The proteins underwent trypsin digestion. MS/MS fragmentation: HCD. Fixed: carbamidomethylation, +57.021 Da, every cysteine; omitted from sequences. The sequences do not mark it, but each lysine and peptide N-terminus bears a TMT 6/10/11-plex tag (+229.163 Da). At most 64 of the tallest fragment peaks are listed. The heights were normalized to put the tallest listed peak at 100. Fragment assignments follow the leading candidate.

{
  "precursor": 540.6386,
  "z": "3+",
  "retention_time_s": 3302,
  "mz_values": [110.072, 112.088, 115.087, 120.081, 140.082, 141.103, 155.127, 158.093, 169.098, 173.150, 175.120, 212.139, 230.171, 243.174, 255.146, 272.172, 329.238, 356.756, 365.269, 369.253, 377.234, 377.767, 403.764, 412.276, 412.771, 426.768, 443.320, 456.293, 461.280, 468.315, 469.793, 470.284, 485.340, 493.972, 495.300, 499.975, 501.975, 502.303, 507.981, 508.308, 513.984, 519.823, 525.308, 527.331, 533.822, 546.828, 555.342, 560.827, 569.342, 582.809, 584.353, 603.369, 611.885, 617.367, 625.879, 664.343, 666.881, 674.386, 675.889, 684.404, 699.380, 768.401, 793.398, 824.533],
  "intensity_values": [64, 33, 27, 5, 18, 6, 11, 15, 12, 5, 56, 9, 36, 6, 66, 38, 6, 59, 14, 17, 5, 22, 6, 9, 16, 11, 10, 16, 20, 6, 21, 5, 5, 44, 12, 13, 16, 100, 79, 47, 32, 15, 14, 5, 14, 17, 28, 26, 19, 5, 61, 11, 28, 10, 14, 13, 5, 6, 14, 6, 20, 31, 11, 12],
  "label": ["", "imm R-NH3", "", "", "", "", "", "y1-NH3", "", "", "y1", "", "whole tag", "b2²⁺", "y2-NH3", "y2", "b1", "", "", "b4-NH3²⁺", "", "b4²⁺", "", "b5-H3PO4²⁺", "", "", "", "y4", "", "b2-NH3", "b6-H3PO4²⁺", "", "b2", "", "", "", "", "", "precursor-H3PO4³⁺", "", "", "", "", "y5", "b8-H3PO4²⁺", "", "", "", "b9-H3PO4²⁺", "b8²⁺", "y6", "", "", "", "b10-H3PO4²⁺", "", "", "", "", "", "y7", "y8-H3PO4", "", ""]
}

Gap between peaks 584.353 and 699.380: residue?
The separation is 115.027, consistent with aspartate (D) at residue mass 115.027.

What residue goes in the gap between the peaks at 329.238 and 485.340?
A residue mass of 156.101, that of arginine (R), matches the observed gap of 156.102.

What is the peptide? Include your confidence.
  VRLRS[Phospho]DGAAIPR | 99%

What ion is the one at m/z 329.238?
m/z 329.238 is due to b1, that is, the first residue (V), charge 1+.